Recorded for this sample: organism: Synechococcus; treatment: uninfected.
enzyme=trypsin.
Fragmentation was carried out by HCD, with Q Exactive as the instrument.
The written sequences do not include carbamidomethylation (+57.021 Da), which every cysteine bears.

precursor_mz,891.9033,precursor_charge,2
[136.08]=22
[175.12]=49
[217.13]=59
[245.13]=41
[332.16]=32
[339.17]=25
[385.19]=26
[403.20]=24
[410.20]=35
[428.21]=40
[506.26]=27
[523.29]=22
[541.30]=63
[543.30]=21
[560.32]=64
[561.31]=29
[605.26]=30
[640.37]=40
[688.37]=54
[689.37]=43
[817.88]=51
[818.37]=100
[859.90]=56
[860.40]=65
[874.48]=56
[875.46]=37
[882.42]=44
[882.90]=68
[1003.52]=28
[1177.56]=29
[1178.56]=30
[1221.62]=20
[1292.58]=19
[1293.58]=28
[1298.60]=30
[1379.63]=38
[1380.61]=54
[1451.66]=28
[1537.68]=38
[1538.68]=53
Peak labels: 175.12 -> y(1) | 560.32 -> y(5) | 688.37 -> y(6) | 1178.56 -> y(10) | 1293.58 -> y(11) | 1380.61 -> y(12) | 1451.66 -> y(13) | 1538.68 -> y(14) | 818.37 -> y(15)++ | 245.13 -> b(2) | 332.16 -> b(3) | 403.20 -> b(4) | 605.26 -> b(6) | 385.19 -> b(4)-H2O | 217.13 -> a(2) | 859.90 -> p-CH4SO++ | 882.90 -> p-H2O++ | 860.40 -> p-CH4SO++ 13C
Proposed sequence: FPSASDM[+15.9949]ES[+27.9949]VQGSIQR, probability 30% / FPSAS[+27.9949]DM[+15.9949]ESVQGSIQR, probability 20% / none of these, probability 50%
Too few site-determining ions to place the modification firmly.